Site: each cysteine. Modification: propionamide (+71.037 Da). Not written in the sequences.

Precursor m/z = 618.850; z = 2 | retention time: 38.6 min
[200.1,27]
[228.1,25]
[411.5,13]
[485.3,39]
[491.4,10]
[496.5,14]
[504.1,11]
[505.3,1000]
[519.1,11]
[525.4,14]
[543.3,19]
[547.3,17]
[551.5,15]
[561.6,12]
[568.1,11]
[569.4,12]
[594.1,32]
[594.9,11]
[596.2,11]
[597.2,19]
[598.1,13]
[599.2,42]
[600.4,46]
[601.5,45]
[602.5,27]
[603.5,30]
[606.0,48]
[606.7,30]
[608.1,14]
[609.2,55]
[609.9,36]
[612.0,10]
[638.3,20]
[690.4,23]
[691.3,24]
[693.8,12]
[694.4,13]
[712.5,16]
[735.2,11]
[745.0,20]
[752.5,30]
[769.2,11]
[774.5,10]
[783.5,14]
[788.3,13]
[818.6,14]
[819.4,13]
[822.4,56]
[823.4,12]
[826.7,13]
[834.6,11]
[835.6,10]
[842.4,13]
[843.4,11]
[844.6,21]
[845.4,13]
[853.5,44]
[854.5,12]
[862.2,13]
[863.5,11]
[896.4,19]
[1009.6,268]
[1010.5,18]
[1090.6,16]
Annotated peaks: y4 (485.3) | y5 +N (599.2) | y9 (1009.6) | y9 2+ (505.3) | b2 +NI (228.1) | b7 (752.5) | a2 (200.1) | y9 isotope (1010.5)
Sequences that fit:
1) NIPEALNPQIK 99%
Modifications: none
Cleavages seen: 3 of 10
Neutral mass: 1235.685 Da

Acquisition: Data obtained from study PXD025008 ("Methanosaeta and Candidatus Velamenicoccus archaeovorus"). Digestion protease: trypsin. Acquisition details: instrument LTQ Orbitrap Velos, fragmentation CID. Expect fragment mass errors of up to 0.5 m/z.